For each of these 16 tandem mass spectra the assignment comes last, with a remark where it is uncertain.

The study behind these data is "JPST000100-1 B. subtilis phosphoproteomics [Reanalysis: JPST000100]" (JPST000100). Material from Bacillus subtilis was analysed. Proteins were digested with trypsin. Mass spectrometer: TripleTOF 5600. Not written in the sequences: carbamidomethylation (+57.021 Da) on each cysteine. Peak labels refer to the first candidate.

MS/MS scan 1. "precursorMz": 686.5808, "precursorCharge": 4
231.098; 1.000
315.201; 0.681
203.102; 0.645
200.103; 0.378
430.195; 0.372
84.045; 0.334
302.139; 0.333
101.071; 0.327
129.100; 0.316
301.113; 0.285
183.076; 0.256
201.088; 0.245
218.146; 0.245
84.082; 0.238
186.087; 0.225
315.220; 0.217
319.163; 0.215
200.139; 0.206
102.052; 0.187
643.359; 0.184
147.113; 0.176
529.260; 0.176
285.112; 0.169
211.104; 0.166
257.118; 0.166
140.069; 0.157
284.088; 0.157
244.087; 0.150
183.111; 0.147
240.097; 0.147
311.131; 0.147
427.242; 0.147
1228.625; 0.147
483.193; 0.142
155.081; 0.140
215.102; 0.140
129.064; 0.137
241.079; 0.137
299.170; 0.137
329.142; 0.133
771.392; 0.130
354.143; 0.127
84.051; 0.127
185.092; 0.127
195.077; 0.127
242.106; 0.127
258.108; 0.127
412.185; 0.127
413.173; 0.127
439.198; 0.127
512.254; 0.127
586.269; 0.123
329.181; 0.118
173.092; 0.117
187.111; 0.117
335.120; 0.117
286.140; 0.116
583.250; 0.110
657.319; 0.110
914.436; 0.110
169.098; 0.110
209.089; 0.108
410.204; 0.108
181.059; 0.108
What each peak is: 147.113 -> y1 +K | 218.146 -> y2 +A | 315.201 -> y3 +P | 771.392 -> y7 | 1228.625 -> y11 | 410.204 -> y11(3+) | 914.436 -> y17(2+) | 231.098 -> b2 +TE | 302.139 -> b3 +A | 430.195 -> b4 +Q | 529.260 -> b5 +V | 657.319 -> b6 +Q | 200.139 -> y2-H2O | 412.185 -> b4-H2O | 413.173 -> b4-NH3 | 203.102 -> a2 | 240.097 -> EAG-H2O internal | 258.108 -> EAG internal | 286.140 -> DVA internal | 299.170 -> AQV internal | 301.113 -> GQD internal | 329.142 -> EAQ internal | 329.181 -> AKE internal | 84.045 -> E-H2O immonium | 101.071 -> Q immonium
Match: TEAQVQSTAEAGQDVAKEEQAQEPAK
Certainty: 90%
PTMs: none
Explained intensity: 50%
Neutral mass: 2742.294 Da

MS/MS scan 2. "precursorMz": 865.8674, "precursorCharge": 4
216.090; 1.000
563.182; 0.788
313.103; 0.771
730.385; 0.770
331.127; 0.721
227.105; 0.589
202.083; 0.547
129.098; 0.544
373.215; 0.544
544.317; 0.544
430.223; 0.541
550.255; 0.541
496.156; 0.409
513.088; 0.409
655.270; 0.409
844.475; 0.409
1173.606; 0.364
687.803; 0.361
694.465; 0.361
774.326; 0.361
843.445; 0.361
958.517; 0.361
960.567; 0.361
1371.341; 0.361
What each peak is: 373.215 -> y3 +PEK | 430.223 -> y4 +G | 730.385 -> y7 +SVN | 843.445 -> y8 +I | 202.083 -> b2 +NS | 331.127 -> b3 +E
Match: NSEESSSSSEDTNNATDTNTSESQDISVNGPEK
Certainty: 60%
Also possible: something else (40%)
Neutral mass: 3459.440 Da

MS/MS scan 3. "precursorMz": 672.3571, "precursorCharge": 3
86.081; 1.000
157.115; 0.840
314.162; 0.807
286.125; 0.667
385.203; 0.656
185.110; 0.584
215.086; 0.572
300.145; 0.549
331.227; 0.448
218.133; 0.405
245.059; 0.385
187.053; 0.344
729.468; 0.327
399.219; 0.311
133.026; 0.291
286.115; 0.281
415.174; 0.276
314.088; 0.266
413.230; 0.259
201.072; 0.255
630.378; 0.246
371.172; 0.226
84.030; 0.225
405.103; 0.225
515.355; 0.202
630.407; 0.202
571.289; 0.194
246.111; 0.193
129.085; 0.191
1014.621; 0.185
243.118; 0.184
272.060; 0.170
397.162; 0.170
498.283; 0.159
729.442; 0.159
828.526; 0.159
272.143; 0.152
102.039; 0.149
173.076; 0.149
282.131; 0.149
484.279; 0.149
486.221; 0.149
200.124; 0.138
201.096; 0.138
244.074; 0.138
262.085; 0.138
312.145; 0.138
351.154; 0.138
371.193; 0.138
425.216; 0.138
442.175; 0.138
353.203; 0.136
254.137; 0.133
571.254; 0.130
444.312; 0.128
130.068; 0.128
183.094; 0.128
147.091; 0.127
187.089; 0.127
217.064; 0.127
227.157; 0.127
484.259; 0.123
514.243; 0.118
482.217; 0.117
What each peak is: 331.227 -> y3 +LAK | 444.312 -> y4 +I | 515.355 -> y5 +A | 630.378 -> y6 +D | 729.442 -> y7 +V | 828.526 -> y8 +V | 385.203 -> b4 | 484.279 -> b5 +V
Match: AIEAVDECLGEVVDAILAK
Certainty: 90%
PTMs: only the fixed ones
Explained intensity: 13%
Neutral mass: 2014.049 Da

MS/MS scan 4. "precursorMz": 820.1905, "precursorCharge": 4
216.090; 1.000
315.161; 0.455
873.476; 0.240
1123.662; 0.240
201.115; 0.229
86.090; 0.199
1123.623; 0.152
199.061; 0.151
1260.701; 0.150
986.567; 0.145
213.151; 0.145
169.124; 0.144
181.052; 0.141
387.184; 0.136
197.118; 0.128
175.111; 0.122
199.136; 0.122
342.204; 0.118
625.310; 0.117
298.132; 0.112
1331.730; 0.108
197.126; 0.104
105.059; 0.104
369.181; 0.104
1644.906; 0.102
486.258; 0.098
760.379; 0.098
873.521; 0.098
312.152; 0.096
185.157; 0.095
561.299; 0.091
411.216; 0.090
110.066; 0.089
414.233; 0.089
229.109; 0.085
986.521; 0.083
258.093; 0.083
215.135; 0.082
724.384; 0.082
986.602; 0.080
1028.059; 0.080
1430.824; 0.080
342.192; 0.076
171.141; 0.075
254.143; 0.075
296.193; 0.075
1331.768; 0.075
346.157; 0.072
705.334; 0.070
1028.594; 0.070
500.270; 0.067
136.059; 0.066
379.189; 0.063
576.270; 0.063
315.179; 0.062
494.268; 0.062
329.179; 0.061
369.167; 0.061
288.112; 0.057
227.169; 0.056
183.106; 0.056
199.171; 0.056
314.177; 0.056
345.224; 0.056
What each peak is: 345.224 -> y3 +AVR | 561.299 -> y5 +SE | 873.476 -> y8 +IQA | 986.567 -> y9 +I | 1123.623 -> y10 +H | 1260.701 -> y11 +H | 1331.730 -> y12 +A | 315.161 -> b3 +SQV | 414.233 -> b4 +V | 1028.059 -> y19-H3PO4(2+) | 342.204 -> LID internal
Match: SQVVLIDITGVPVVDT(+79.97)MVAHHIIQASEAVR
Certainty: 60%
Also possible: SQVVLIDIT(+79.97)GVPVVDTMVAHHIIQASEAVR (25%)
Neutral mass: 3276.733 Da

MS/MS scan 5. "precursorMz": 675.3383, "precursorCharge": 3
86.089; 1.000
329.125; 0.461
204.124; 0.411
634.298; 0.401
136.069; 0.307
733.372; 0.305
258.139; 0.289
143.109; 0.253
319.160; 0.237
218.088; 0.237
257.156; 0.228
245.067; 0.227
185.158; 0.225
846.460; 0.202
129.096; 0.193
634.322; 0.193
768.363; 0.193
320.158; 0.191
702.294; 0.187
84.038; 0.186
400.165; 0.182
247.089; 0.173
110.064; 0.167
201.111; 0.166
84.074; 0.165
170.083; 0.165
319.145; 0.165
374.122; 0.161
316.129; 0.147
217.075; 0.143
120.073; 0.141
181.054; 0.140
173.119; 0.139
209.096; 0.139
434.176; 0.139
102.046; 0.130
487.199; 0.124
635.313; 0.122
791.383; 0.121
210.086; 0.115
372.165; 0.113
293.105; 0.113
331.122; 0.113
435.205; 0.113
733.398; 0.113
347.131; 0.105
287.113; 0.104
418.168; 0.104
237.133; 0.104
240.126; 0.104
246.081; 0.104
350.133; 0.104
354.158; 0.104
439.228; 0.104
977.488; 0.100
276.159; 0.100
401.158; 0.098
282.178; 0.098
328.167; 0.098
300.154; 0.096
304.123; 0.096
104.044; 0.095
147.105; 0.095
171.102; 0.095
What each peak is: 319.160 -> y3 +DGK | 634.298 -> y6 +SLD | 733.372 -> y7 +V | 846.460 -> y8 +I | 418.168 -> b4 | 329.125 -> b3-H2O | 400.165 -> b4-H2O | 319.145 -> a3
Match: NMTAIGQYEGIIVSLDDGK
Certainty: 90%
PTMs: none
Explained intensity: 18%
Neutral mass: 2022.993 Da

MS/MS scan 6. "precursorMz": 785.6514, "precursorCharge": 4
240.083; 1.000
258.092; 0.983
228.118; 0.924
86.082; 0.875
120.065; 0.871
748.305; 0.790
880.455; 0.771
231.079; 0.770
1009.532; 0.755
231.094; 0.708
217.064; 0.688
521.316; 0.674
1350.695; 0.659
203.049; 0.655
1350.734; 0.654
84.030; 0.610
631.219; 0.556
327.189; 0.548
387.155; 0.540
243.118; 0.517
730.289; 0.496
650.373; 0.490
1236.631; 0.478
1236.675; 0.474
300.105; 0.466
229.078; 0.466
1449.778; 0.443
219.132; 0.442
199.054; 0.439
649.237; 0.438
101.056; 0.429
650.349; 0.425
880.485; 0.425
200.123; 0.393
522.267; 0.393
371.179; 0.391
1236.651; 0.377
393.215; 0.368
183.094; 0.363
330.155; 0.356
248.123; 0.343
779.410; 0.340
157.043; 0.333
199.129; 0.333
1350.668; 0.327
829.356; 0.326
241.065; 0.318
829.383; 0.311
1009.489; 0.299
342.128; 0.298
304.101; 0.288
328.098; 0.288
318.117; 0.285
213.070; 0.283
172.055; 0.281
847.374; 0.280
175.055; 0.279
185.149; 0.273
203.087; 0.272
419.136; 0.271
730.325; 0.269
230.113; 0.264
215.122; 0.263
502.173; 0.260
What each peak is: 521.316 -> y4 | 650.373 -> y5 +E | 779.410 -> y6 +E | 880.455 -> y7 +T | 1009.489 -> y8 +E | 1236.631 -> y11 +GGL | 1350.668 -> y12 +N | 419.136 -> b4 | 649.237 -> b6 +TE | 748.305 -> b7 +V | 847.374 -> b8 +V | 502.173 -> b5-H2O | 631.219 -> b6-H2O | 730.289 -> b7-H2O | 829.356 -> b8-H2O
Match: SDTDTEVVVQVIEQFVNGGLETEEAFRK
Certainty: 90%
PTMs: none
Explained intensity: 23%
Neutral mass: 3138.576 Da

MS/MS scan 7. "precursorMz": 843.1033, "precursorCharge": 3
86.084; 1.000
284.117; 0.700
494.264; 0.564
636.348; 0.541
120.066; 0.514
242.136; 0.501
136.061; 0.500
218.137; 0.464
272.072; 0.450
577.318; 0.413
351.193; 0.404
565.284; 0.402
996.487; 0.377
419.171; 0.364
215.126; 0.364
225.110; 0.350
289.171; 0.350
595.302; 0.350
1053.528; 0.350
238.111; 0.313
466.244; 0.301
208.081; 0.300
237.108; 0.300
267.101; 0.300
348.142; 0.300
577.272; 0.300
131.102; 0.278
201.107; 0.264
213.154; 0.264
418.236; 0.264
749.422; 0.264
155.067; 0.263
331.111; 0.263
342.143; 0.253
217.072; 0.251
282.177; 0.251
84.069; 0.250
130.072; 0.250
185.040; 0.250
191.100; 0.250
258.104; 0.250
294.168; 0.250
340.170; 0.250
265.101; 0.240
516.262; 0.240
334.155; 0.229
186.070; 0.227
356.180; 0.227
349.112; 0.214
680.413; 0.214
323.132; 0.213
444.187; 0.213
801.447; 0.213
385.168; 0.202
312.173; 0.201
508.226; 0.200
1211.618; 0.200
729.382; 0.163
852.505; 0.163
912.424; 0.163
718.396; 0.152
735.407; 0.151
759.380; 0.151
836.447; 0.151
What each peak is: 418.236 -> y4 | 749.422 -> y7 +LAF | 996.487 -> y9 +CS | 735.407 -> b7 | 201.107 -> y4-NH3(2+)
Match: LQPEGPLTLFGYSAGCSLAFEAAK
Certainty: 60%
Also possible: something else (40%)
Neutral mass: 2526.288 Da

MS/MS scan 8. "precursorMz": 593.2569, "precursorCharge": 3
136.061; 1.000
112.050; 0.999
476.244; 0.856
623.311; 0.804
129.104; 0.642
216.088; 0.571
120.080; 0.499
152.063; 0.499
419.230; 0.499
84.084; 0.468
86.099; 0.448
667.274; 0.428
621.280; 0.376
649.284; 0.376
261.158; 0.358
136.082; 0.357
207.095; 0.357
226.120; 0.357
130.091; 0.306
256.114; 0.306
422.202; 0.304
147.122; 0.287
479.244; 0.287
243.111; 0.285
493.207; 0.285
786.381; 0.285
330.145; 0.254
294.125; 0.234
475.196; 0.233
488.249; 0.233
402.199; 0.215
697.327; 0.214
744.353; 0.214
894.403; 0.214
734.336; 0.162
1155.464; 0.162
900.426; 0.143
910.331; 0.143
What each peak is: 261.158 -> y2 +NK | 419.230 -> y4 +SA | 476.244 -> y5 +G | 623.311 -> y6 +F | 786.381 -> y7 +Y | 900.426 -> y8 +N | 256.114 -> b5(2+) | 1155.464 -> b10 | 129.104 -> y1-H2O | 402.199 -> y4-NH3 | 697.327 -> y13-H3PO4(2+) | 493.207 -> b5-H2O | 667.274 -> b7-H3PO4 | 894.403 -> b9-H3PO4 | 330.145 -> GSAN internal | 86.099 -> L/I immonium | 120.080 -> F immonium
Match: AQSHSS(+79.97)SINYFGSANK
Certainty: 30%
Also possible: AQSHSSS(+79.97)INYFGSANK (30%); AQSHS(+79.97)SSINYFGSANK (25%); AQS(+79.97)HSSSINYFGSANK (10%)
Neutral mass: 1776.749 Da

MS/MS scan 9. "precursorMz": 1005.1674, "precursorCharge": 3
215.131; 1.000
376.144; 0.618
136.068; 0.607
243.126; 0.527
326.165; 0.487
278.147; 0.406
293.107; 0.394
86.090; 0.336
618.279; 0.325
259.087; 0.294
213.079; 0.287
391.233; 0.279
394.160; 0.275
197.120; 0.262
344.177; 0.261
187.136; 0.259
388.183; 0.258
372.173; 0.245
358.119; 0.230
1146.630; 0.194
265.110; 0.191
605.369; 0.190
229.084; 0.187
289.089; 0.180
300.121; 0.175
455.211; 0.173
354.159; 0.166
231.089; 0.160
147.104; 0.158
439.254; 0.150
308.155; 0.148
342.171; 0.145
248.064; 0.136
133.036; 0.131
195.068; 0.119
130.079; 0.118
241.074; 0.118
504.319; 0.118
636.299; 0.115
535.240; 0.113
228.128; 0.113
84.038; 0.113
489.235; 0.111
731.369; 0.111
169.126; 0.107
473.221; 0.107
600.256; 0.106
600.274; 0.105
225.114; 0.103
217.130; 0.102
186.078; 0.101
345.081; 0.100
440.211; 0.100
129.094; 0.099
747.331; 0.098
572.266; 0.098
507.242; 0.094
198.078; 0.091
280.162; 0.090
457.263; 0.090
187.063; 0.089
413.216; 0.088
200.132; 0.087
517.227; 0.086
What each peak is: 391.233 -> y3 +IMK | 504.319 -> y4 +I | 605.369 -> y5 +T | 1146.630 -> y10 | 535.240 -> b4 | 636.299 -> b5 +T | 388.183 -> b3-H2O | 517.227 -> b4-H2O | 618.279 -> b5-H2O | 731.369 -> b6-H2O | 507.242 -> a4
Match: EIYETLEEIADSCQSVANNLETIIMK
Certainty: 60%
Also possible: something else (40%)
Neutral mass: 3012.480 Da

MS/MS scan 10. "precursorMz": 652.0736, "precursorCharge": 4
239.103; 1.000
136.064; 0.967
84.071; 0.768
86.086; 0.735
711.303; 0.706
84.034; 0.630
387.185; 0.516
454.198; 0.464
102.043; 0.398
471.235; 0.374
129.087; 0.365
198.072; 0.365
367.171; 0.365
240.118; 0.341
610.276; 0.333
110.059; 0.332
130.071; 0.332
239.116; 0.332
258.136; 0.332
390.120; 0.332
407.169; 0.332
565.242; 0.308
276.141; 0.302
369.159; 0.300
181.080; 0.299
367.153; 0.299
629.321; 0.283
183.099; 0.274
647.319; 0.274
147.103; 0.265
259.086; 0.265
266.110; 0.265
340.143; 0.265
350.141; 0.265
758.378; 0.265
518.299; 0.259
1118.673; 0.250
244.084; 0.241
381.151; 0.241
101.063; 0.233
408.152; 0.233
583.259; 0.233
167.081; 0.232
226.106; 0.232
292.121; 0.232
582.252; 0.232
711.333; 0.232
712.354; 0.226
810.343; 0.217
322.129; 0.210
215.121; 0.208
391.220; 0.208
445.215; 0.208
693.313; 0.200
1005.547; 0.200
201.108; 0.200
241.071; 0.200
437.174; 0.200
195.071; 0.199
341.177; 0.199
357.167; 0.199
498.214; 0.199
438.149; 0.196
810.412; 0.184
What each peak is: 647.319 -> y5 | 239.116 -> b2 +TH | 367.171 -> b3 +Q | 454.198 -> b4 +S | 582.252 -> b5 +Q | 711.303 -> b6 +E | 387.185 -> y3-H2O | 629.321 -> y5-H2O | 350.141 -> b3-NH3 | 437.174 -> b4-NH3 | 565.242 -> b5-NH3
Match: THQSQEVISAYQDLTKEELEEK
Certainty: 90%
PTMs: none
Explained intensity: 19%
Neutral mass: 2604.265 Da

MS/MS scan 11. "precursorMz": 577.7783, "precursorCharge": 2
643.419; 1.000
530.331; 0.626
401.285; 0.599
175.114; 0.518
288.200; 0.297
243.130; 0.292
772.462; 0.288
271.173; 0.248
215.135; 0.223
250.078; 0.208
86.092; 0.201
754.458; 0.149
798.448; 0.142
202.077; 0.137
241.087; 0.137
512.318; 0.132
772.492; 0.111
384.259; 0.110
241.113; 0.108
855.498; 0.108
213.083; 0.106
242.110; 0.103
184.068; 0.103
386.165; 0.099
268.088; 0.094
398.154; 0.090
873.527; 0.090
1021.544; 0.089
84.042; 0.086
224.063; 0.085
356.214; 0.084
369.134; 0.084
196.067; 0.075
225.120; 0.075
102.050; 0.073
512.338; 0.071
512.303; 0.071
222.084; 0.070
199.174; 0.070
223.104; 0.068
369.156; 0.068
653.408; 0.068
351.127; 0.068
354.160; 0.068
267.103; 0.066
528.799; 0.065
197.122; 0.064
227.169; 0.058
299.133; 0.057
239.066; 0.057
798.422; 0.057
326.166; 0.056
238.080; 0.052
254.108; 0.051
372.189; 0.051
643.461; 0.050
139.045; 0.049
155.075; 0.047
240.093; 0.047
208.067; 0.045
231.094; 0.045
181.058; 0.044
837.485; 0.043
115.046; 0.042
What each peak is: 288.200 -> y2 +LR | 401.285 -> y3 +L | 530.331 -> y4 +E | 643.419 -> y5 +L | 772.462 -> y6 +E | 271.173 -> y2-NH3 | 384.259 -> y3-NH3 | 512.318 -> y4-H2O | 754.458 -> y6-H2O | 855.498 -> y7-H2O | 184.068 -> b2-H3PO4
Match: S(+79.97)NTELELLR
Certainty: 75%
Also possible: SNT(+79.97)ELELLR (20%)
Neutral mass: 1153.542 Da

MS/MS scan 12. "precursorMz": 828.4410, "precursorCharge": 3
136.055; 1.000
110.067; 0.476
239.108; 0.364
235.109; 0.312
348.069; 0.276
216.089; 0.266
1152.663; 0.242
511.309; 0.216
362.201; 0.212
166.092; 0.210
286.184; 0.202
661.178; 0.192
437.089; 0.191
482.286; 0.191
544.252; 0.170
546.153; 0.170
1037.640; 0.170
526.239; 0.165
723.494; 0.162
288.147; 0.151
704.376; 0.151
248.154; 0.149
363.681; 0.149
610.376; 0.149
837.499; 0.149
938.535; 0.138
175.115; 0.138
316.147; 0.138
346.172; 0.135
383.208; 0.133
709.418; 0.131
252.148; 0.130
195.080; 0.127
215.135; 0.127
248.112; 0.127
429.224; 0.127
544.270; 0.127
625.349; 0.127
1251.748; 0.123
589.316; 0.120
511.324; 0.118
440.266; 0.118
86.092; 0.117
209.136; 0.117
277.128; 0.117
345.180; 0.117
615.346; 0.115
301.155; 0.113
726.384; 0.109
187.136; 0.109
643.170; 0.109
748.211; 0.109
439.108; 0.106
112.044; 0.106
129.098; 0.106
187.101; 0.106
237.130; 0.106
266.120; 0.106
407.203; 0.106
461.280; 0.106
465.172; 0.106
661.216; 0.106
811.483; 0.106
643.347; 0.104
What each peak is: 440.266 -> y3 +HRK | 511.309 -> y4 +A | 610.376 -> y5 +V | 837.499 -> y7 +NL | 938.535 -> y8 +T | 1037.640 -> y9 +V | 1152.663 -> y10 +D | 407.203 -> b4 | 544.270 -> b5 +H | 286.184 -> y2-NH3 | 363.681 -> b7-H2O(2+)
Match: HTAPHVTLMDEVDVTNLVAHRK
Certainty: 90%
PTMs: none
Explained intensity: 17%
Neutral mass: 2482.301 Da

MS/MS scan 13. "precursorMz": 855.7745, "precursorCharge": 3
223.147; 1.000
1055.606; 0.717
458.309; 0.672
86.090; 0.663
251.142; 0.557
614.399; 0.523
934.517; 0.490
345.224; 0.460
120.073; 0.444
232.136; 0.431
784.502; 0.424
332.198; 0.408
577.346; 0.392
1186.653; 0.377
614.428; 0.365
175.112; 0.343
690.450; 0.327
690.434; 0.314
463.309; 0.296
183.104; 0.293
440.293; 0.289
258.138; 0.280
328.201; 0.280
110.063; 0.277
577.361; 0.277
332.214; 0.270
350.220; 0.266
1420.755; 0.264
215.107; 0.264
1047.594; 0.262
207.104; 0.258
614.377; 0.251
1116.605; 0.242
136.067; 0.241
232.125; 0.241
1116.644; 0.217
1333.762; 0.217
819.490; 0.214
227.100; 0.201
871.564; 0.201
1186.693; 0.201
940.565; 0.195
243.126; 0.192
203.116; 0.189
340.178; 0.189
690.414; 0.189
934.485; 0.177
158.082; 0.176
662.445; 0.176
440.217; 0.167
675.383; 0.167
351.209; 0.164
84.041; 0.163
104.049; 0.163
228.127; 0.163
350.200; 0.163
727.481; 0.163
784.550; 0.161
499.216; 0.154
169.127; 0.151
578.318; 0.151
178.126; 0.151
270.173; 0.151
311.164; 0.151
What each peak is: 345.224 -> y3 +LGR | 458.309 -> y4 +I | 614.399 -> y6 +GV | 727.481 -> y7 +L | 784.502 -> y8 +G | 350.220 -> b3 +HIV | 463.309 -> b4 +L | 577.346 -> b5 +N | 690.434 -> b6 +L | 934.485 -> b8 +ED | 1047.594 -> b9 +L | 328.201 -> y3-NH3 | 940.565 -> y10-H3PO4 | 332.214 -> b3-H2O | 223.147 -> b4-H2O(2+) | 1116.605 -> b10-H2O
Match: HIVLNLEDLSFMDS(+79.97)SGLGVILGR
Certainty: 70%
Also possible: HIVLNLEDLSFMDSS(+79.97)GLGVILGR (25%); HIVLNLEDLS(+79.97)FMDSSGLGVILGR (5%)
Neutral mass: 2564.302 Da

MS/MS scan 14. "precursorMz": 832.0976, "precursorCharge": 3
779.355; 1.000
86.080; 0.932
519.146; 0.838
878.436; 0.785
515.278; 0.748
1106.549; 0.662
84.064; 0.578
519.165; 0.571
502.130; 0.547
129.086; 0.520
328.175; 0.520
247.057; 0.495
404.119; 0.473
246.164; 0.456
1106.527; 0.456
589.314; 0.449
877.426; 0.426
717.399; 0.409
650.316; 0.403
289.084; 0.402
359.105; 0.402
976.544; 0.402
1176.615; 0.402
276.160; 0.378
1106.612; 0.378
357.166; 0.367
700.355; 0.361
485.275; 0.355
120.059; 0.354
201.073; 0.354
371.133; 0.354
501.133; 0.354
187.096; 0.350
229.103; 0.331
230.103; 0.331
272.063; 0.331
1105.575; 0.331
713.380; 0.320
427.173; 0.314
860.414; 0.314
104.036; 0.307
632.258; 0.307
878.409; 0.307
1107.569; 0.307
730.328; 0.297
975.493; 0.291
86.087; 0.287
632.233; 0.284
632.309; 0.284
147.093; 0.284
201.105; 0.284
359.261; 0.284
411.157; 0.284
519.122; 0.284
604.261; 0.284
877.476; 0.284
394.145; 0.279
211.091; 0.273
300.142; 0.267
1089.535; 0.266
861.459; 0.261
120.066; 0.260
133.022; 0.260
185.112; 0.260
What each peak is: 359.261 -> y3 +IVK | 589.314 -> y5 +DD | 394.145 -> b3 +MDF | 779.355 -> b6 +KQE | 878.409 -> b7 +V | 1106.527 -> b9 +LD | 700.355 -> y6-NH3 | 860.414 -> b7-H2O
Match: MDFKQEVLDVLAEVCQDDIVK
Certainty: 90%
PTMs: only the fixed ones
Explained intensity: 14%
Neutral mass: 2493.271 Da

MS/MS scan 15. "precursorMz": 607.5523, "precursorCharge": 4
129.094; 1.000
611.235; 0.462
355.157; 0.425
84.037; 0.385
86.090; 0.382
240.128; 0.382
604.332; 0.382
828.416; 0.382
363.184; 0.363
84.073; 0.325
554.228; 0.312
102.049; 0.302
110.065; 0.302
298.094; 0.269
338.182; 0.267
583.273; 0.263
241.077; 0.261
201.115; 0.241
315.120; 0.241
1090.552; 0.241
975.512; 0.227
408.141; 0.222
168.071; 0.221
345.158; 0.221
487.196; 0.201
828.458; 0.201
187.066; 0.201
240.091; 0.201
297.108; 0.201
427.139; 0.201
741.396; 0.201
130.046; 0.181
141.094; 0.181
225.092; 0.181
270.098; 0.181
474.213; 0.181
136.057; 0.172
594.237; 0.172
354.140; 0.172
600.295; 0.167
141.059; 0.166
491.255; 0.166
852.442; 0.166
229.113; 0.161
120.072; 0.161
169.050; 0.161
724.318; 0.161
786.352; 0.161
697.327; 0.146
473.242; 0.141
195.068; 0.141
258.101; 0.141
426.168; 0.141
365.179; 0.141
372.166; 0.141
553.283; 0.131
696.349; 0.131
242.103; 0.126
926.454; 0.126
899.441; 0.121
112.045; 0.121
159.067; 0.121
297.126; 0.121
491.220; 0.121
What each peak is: 363.184 -> y3 +SEK | 491.255 -> y4 +Q | 604.332 -> y5 +I | 741.396 -> y6 +H | 828.416 -> y7 +S | 473.242 -> y4-H2O | 474.213 -> y4-NH3 | 426.168 -> b4-H2O | 427.139 -> b4-NH3 | 554.228 -> b5-H2O | 611.235 -> b6-H2O | 724.318 -> b7-H2O | 338.182 -> SHI internal | 372.166 -> FSH internal | 487.196 -> DFSH internal | 583.273 -> PAADLD internal
Match: QGEEQGLKPAADLDFSHIQSEK
Certainty: 60%
Also possible: something else (40%)
Neutral mass: 2426.180 Da

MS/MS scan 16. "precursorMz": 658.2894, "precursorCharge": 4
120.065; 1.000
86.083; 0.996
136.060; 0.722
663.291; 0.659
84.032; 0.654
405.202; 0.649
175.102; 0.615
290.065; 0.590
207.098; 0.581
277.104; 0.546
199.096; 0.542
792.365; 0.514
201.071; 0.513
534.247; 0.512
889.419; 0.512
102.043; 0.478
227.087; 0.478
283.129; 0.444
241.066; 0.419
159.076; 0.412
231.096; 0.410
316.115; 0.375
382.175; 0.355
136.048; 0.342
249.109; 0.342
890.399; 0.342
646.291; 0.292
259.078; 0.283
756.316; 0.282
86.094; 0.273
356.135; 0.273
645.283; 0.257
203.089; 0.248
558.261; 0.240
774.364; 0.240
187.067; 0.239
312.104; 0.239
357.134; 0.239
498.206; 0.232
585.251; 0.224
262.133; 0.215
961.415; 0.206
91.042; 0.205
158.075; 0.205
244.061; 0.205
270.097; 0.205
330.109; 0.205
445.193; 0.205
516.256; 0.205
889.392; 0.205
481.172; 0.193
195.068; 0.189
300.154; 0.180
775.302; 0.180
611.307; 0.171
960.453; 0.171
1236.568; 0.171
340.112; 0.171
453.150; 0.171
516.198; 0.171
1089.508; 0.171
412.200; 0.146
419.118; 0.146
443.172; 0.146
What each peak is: 405.202 -> y3 +TER | 534.247 -> y4 +E | 663.291 -> y5 +E | 889.392 -> y7 +PE | 445.193 -> y7(2+) | 792.365 -> y13(2+) | 558.261 -> b4 | 645.283 -> y5-H2O | 775.302 -> y6-NH3 | 86.094 -> L/I immonium
Match: IWEEAECEIAYFEAPEEETER
Certainty: 90%
PTMs: only the fixed ones
Explained intensity: 17%
Neutral mass: 2629.128 Da